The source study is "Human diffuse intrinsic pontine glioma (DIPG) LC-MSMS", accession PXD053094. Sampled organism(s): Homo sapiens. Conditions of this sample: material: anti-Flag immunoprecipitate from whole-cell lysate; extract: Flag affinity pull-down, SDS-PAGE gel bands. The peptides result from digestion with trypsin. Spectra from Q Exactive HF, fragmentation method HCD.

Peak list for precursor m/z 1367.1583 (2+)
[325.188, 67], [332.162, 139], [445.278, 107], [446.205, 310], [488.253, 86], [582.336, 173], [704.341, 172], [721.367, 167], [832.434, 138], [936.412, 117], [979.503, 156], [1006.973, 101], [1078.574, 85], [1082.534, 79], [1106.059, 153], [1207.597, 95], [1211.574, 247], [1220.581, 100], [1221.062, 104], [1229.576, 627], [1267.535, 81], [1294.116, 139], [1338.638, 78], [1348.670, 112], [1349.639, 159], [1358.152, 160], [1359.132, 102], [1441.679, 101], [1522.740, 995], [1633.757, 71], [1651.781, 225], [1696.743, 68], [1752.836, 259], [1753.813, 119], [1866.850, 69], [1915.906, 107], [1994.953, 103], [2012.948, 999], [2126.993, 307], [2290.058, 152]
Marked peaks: 445.278: y4, 582.336: y5 +H, 832.434: y7 +SY, 979.503: y8 +F, 1078.574: y9 +V, 1522.740: y13, 1651.781: y14 +E, 1752.836: y15 +T, 1915.906: y16 +Y, 2012.948: y17 +P, 1006.973: y17²⁺, 2126.993: y18 +N, 2290.058: y19 +Y, 1229.576: y21²⁺ +PA, 721.367: b6, 1082.534: b9 +PYT, 1211.574: b10 +E, 1294.116: b22²⁺, 1633.757: y14-H2O, 1994.953: y17-H2O, 1220.581: y21-H2O²⁺, 1221.062: y21-NH3²⁺, 704.341: b6-NH3, 1358.152: precursor-H2O²⁺, 332.162: int PAY, 446.205: int PAYN
Matches:
- FKPAYNPYTEPSMEVFSYHQGLK (confidence 99%)
PTMs: none
Mass error: +2.8 ppm
Intensity explained: 82%
Source protein: Phenylalanine--tRNA ligase alpha subunit (FARSA, Q9Y285)
Residues: 405-427
Measured neutral mass: 2732.302 Da
Order taken from the database: F1-K2, P3-A4, P11-E14, S17-Y18, Q20-L22